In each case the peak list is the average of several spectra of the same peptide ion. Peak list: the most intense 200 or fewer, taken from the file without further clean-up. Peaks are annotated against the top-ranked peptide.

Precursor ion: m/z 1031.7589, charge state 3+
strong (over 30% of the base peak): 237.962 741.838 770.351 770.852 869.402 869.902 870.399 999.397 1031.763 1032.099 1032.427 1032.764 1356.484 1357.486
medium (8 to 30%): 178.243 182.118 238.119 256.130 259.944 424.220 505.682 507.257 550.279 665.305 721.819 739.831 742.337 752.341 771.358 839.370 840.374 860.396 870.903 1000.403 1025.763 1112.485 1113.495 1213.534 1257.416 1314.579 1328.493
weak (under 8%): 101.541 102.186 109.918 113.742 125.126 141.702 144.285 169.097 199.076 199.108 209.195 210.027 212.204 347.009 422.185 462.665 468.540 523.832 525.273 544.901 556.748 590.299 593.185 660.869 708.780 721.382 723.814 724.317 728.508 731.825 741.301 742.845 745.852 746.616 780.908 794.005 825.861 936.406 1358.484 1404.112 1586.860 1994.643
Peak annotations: 422.185: y(3), 550.279: y(4), 665.305: y(5), 752.341: y(6), 839.370: y(7), 999.397: y(8), 1112.485: y(9), 556.748: y(9)²⁺, 1213.534: y(10), 1314.579: y(11), 741.838: y(13)²⁺, 770.351: y(14)²⁺, 869.402: y(16)²⁺, 505.682: b(8)²⁺, 1257.416: b(10), 1356.484: b(11), 860.396: y(16)-H2O²⁺, 1328.493: a(11), 1025.763: precursor-H2O³⁺, 1031.763: precursor³⁺, 169.097: int PA, 199.108: int PT, 238.119: int PTG-H2O, 256.130: int PTG, 424.220: int PTGPA, 525.273: int PTGPAT, 742.337: y(13)²⁺ 13C, 742.845: y(13)²⁺ 13C2, 770.852: y(14)²⁺ 13C, 771.358: y(14)²⁺ 13C2, 840.374: y(7) 13C, 869.902: y(16)²⁺ 13C, 870.399: y(16)²⁺ 13C2, 870.903: y(16)²⁺ 13C3, 1000.403: y(8) 13C, 1032.099: precursor³⁺ 13C, 1032.427: precursor³⁺ 13C2, 1032.764: precursor³⁺ 13C3, 1113.495: y(9) 13C, 1357.486: b(11) 13C, 1358.484: b(11) 13C2
Ranking:
1) [+42.0106]-MDC[+57.0215]C[+57.0215]ASRSC[+57.0215]SVPTGPATTIC[+57.0215]SSDKSC[+57.0215]R: very strong
Modifications: acetylation on the N-terminus, carbamidomethylation on C3, carbamidomethylation on C4, carbamidomethylation on C9, carbamidomethylation on C20 and carbamidomethylation on C26; Elemental formula: C117H197N39O47S6; Source protein: Keratin-associated protein 3-2 (KRTAP3-2, Q9BYR7); Organism: Homo sapiens; Residues whose order the peaks leave open: M1-S8, C9-S10, P12-T13, P15-A16, S25-R27

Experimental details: The sample under study is from Homo sapiens. Ion dissociation was performed by HCD.